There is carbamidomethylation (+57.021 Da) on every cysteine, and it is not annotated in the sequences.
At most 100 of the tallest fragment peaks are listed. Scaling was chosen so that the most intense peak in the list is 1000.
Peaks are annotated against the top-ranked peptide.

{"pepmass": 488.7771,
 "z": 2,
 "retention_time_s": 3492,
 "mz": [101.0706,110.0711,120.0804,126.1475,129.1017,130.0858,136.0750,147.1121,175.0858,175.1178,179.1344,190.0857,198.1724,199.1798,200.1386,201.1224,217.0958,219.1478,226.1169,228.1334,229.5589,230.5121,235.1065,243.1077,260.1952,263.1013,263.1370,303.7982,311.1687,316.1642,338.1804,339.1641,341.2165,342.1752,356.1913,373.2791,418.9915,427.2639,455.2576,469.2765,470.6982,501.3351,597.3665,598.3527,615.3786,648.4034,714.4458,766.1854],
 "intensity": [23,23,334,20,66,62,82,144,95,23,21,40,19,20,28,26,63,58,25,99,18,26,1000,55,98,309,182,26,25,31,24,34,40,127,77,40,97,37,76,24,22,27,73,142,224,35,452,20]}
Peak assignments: y1 147.1121 | y2 260.1952 | y3 373.2791 | y5 615.3786 | y6 714.4458 | b2 263.1013 | y1-H2O 129.1017 | y1-NH3 130.0858 | y5-NH3 598.3527 | a2 235.1065 | VQ-CO internal 200.1386 | VQ internal 228.1334 | QN internal 243.1077 | NLL internal 341.2165 | VQN internal 342.1752 | QNL internal 356.1913 | VQNL internal 455.2576 | QNLL internal 469.2765 | immonium Q 101.0706 | immonium F 120.0804
Peptide call: DFVQNLLK
Chance of being right: 99%
Modifications: none | Monoisotopic mass: 975.5389 Da | Mass error: +0.7 ppm | Bonds covered: 5 of 7 | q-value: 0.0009 | From protein: arginine--tRNA ligase (LOC116289578, A0A6P8HB84) | Protein positions: 232-239 | Stretches of unproven order: D1-F2, Q4-N5

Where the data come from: Sample: Actinia fragacea. The sample: extract: SDT buffer protein extract, trypsin digest. The enzyme used for digestion was trypsin. The peptides were measured on Q Exactive HF.